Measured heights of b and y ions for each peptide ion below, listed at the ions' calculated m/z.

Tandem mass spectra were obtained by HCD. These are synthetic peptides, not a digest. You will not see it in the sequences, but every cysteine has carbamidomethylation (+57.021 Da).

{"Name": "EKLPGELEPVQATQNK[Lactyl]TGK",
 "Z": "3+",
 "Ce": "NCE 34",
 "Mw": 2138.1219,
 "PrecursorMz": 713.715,
 "peaks": [[147.113, 4460, "y1"], [204.134, 1819, "y2"], [258.145, 1854, "b2"], [305.182, 2497, "y3"], [371.229, 9999, "b3"], [424.727, 829, "y7^2"], [505.298, 2055, "y4"], [610.830, 1313, "b11^2"], [619.341, 4440, "y5"], [622.336, 1395, "y11^2"], [654.346, 1278, "b6"], [747.400, 3220, "y6"], [767.430, 1450, "b7"], [848.447, 6977, "y7"], [896.472, 4582, "b8"], [919.484, 9164, "y8"], [993.525, 468, "b9"], [1047.543, 5859, "y9"], [1092.594, 2275, "b10"], [1146.611, 964, "y10"], [1243.664, 2455, "y11"]]}

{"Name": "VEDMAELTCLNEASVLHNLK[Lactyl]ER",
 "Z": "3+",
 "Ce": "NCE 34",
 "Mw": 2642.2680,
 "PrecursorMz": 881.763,
 "peaks": [[175.119, 2062, "y1"], [229.118, 3779, "b2"], [304.162, 958, "y2"], [344.145, 9999, "b3"], [434.735, 384, "y6^2"], [475.186, 432, "b4"], [491.277, 363, "y7^2"], [504.278, 1420, "y3"], [546.223, 760, "b5"], [584.328, 517, "y9^2"], [617.362, 1478, "y4"], [619.846, 553, "y10^2"], [675.265, 598, "b6"], [684.367, 312, "y11^2"], [731.405, 3906, "y5"], [741.389, 1219, "y12^2"], [788.349, 125, "b7"], [797.931, 1219, "y13^2"], [868.464, 6933, "y6"], [889.397, 129, "b8"], [981.548, 6581, "y7"], [1080.616, 2348, "y8"], [1167.648, 5546, "y9"], [1170.564, 233, "b20^2"], [1238.685, 4253, "y10"], [1367.728, 2339, "y11"], [1481.771, 3684, "y12"], [1594.855, 1205, "y13"]]}

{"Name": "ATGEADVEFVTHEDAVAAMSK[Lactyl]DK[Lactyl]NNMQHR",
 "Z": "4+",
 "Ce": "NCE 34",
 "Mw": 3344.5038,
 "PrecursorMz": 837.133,
 "peaks": [[173.092, 4353, "b2"], [175.119, 9999, "y1"], [230.114, 774, "b3"], [286.142, 790, "y4^2"], [312.178, 3283, "y2"], [343.164, 610, "y5^2"], [359.156, 1442, "b4"], [440.236, 2372, "y3"], [500.243, 1521, "y7^2"], [571.277, 1592, "y4"], [657.815, 1240, "y9^2"], [685.320, 2912, "y5"], [701.331, 1777, "y10^2"], [742.672, 752, "y18^3"], [766.851, 2029, "y11^2"], [776.355, 666, "y19^3"], [799.363, 3869, "y6"], [802.369, 2627, "y12^2"], [837.888, 3376, "y13^2"], [901.415, 903, "y22^3"], [972.780, 734, "y24^3"], [999.479, 3476, "y7"], [1044.975, 1050, "y17^2"], [1113.505, 2038, "y18^2"], [1114.506, 6044, "y8"], [1116.510, 861, "b21^2"], [1164.029, 2776, "y19^2"], [1287.097, 778, "y21^2"], [1314.622, 3271, "y9"], [1351.619, 723, "y22^2"], [1401.654, 3801, "y10"], [1532.694, 1669, "y11"], [1603.732, 1396, "y12"], [1674.769, 1117, "y13"]]}

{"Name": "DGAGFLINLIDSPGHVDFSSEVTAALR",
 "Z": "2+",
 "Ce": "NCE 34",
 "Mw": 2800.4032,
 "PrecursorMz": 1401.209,
 "peaks": [[173.056, 395, "b2"], [175.119, 3820, "y1"], [244.093, 1490, "b3"], [288.203, 1025, "y2"], [301.114, 3542, "b4"], [359.240, 1593, "y3"], [430.277, 1804, "y4"], [448.183, 6078, "b5"], [531.325, 2617, "y5"], [561.267, 7616, "b6"], [630.393, 2398, "y6"], [674.351, 2849, "b7"], [716.365, 547, "y13^2"], [759.436, 933, "y7"], [788.394, 2290, "b8"], [793.402, 1726, "y15^2"], [836.918, 2210, "y16^2"], [846.468, 1582, "y8"], [901.478, 4480, "b9"], [933.500, 3449, "y9"], [1007.516, 726, "y19^2"], [1014.562, 587, "b10"], [1064.537, 1699, "y20^2"], [1080.568, 9643, "y10"], [1195.595, 6782, "y11"], [1294.664, 4848, "y12"], [1431.723, 2381, "y13"], [1488.744, 2636, "y14"], [1507.754, 737, "b15"], [1585.797, 9999, "y15"], [1672.829, 7294, "y16"], [1787.856, 4663, "y17"], [1900.940, 2868, "y18"]]}

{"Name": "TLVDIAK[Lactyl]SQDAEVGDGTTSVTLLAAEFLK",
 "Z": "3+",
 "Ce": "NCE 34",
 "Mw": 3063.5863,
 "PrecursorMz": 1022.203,
 "peaks": [[147.113, 3486, "y1"], [215.139, 9613, "b2"], [260.197, 2300, "y2"], [314.207, 4960, "b3"], [407.265, 4704, "y3"], [429.234, 5888, "b4"], [536.308, 3405, "y4"], [542.318, 3476, "b5"], [607.345, 5107, "y5"], [613.356, 2602, "b6"], [678.382, 5756, "y6"], [791.466, 3855, "y7"], [813.472, 4199, "b7"], [1005.598, 9999, "y9"], [1143.589, 2243, "b10"], [1191.698, 6874, "y11"], [1292.746, 5869, "y12"], [1343.669, 2483, "b12"]]}

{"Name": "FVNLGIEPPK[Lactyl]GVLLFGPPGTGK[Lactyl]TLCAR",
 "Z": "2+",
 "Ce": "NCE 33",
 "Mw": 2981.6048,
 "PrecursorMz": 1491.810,
 "peaks": [[175.119, 2678, "y1"], [247.144, 1538, "b2"], [361.187, 7157, "b3"], [531.293, 2585, "b5"], [1286.652, 9999, "y12"]]}

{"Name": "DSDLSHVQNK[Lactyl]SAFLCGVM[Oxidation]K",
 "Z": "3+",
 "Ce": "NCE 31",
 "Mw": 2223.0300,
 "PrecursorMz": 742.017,
 "peaks": [[147.113, 8290, "y1"], [203.066, 3669, "b2"], [294.148, 5170, "y2"], [305.638, 1551, "y5^2"], [318.093, 5869, "b3"], [377.672, 344, "b7^2"], [393.217, 3025, "y3"], [431.177, 666, "b4"], [450.238, 5595, "y4"], [598.781, 9267, "b10^2"], [610.269, 2168, "y5"], [642.297, 4382, "b11^2"], [655.268, 2156, "b6"], [671.828, 2394, "y11^2"], [677.815, 225, "b12^2"], [723.353, 2888, "y6"], [735.858, 621, "y12^2"], [751.350, 602, "b13^2"], [754.337, 5449, "b7"], [785.392, 1047, "y13^2"], [807.892, 839, "b14^2"], [882.395, 9999, "b8"], [887.907, 3081, "b15^2"], [916.418, 571, "b16^2"], [953.979, 1396, "y16^2"], [996.438, 3886, "b9"], [1011.493, 489, "y17^2"], [1055.009, 1012, "y18^2"], [1196.554, 1039, "b10"], [1283.586, 814, "b11"], [1354.623, 2868, "b12"]]}

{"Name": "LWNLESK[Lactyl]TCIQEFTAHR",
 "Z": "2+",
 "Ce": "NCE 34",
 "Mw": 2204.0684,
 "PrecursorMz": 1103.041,
 "peaks": [[175.119, 4228, "y1"], [300.171, 1042, "b2"], [312.178, 731, "y2"], [414.214, 1617, "b3"], [484.263, 736, "y4"], [631.331, 793, "y5"], [760.374, 461, "y6"], [888.432, 620, "y7"], [1001.516, 662, "y8"], [1015.986, 1704, "b16^2"], [1445.709, 9999, "b11"]]}

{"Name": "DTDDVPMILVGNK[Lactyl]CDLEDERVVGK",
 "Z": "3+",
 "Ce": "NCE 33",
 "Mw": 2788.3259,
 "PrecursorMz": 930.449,
 "peaks": [[147.113, 487, "y1"], [204.134, 845, "y2"], [217.082, 5312, "b2"], [303.203, 684, "y3"], [332.109, 3383, "b3"], [402.271, 314, "y4"], [447.136, 9999, "b4"], [546.204, 1904, "b5"], [558.372, 570, "y5"], [643.257, 306, "b6"], [687.415, 3164, "y6"], [802.442, 1312, "y7"], [845.907, 300, "y14^2"], [929.932, 140, "b16^2"], [931.484, 1028, "y8"], [1044.568, 1780, "y9"], [1159.595, 1115, "y10"], [1690.807, 875, "y14"]]}

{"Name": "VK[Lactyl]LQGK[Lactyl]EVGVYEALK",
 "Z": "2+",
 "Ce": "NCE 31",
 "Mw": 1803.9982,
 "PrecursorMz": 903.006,
 "peaks": [[147.113, 3281, "y1"], [260.197, 1124, "y2"], [300.192, 9999, "b2"], [331.234, 882, "y3"], [390.219, 220, "y7^2"], [413.276, 2956, "b3"], [460.277, 985, "y4"], [504.274, 45, "y9^2"], [541.334, 570, "b4"], [591.840, 120, "b10^2"], [598.356, 233, "b5"], [604.332, 188, "y10^2"], [623.340, 1968, "y5"], [696.872, 140, "y12^2"], [722.408, 610, "y6"], [753.414, 291, "y13^2"], [779.430, 2807, "y7"], [798.472, 200, "b6"], [829.954, 80, "b14^2"], [853.472, 488, "y14^2"], [878.498, 1326, "y8"], [927.515, 355, "b7"], [1007.541, 2423, "y9"], [1026.583, 40, "b8"], [1083.604, 92, "b9"], [1207.657, 823, "y10"], [1264.678, 3471, "y11"], [1392.737, 1361, "y12"], [1505.821, 1991, "y13"]]}

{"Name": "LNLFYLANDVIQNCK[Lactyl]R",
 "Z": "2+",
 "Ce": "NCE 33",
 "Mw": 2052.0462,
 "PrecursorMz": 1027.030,
 "peaks": [[175.119, 1470, "y1"], [228.134, 9999, "b2"], [341.218, 4748, "b3"], [375.235, 602, "y2"], [488.287, 643, "b4"], [649.309, 131, "y4"], [651.350, 964, "b5"], [764.434, 198, "b6"], [835.471, 298, "b7"], [1064.541, 196, "b9"], [1104.547, 124, "y8"]]}